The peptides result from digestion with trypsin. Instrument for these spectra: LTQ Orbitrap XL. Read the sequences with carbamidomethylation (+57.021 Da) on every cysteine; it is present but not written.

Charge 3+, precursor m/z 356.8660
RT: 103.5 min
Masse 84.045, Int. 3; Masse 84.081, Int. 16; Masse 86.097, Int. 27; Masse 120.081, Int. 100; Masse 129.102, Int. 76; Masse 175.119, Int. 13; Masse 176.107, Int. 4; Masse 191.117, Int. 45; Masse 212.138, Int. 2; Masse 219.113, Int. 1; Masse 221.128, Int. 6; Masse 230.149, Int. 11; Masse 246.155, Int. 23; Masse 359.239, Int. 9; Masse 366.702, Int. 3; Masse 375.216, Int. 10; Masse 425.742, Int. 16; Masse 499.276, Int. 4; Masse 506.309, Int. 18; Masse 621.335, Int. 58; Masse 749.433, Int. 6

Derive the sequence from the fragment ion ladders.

In neutral form, the 3+ precursor at m/z 356.8660 has a mass of 1067.576 Da.

Start at 19.018 (water plus a proton) and follow the y series from the C-terminus:
y1 175.119: +156.101 = R
y2 246.155: +71.036 = A
y3 359.239: +113.084 = L/I
y4 506.309: +147.070 = F
y5 621.335: +115.026 = D
y6 749.433: +128.098 = K
Interval from the last y ion to the full peptide (MH+): 319.15 = a gap consistent with R + Y

What the steps support is [319.15 Da]KDFLAR; they leave the rest open. Any L could be I.

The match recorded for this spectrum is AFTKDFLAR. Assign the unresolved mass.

319.15 Da is AFT, whose residues add up to 319.153.
Total: 1067.576 Da calculated, 1067.576 Da from the precursor.

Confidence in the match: 99%
Peak labels:
immonium K-NH3	84.081
immonium L/I	86.097
immonium F	120.081
y1	175.119
a2	191.117
int. TK-H2O	212.138
b2	219.113
int. TK	230.149
y2	246.155
y3	359.239
y6-NH3 2+	366.702
y6 2+	375.216
y7 2+	425.742
y8 2+	499.276
y4	506.309
y5	621.335
y6	749.433